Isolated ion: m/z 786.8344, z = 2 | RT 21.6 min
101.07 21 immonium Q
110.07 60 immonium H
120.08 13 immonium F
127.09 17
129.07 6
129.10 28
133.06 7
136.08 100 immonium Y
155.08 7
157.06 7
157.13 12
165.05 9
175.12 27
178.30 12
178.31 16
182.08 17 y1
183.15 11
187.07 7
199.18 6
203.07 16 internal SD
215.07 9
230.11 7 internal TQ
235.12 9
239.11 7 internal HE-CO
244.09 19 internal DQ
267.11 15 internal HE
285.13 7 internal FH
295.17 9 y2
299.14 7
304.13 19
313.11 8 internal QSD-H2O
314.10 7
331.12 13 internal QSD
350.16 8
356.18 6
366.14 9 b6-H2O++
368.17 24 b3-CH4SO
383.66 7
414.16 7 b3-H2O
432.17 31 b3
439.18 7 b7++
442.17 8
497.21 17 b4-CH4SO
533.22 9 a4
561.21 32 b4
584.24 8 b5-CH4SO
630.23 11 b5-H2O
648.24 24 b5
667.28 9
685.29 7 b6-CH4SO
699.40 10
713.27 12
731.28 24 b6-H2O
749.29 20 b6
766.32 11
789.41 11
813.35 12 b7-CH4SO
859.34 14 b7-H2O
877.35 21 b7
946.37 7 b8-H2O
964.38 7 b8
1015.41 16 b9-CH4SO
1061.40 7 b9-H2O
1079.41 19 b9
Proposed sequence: M[Oxidation]FHESTQSDQALY
Confidence in the match: 0.99
Other contenders: none close
Mods: oxidation on M1
Elemental formula: C67H97N17O25S
Backbone bonds with an ion: 9 of 12
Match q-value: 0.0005
Protein match: C-1-tetrahydrofolate synthase, cytoplasmic (O3P69_012202, A0AAW0TC43)
Species: Scylla paramamosain
Neutral mass: 1571.654 Da

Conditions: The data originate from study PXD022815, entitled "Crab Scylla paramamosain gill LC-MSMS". In terms of species, the sample is from Scylla paramamosain. Peptides were produced with trypsin as the protease. Acquisition: HCD on Orbitrap Fusion Lumos.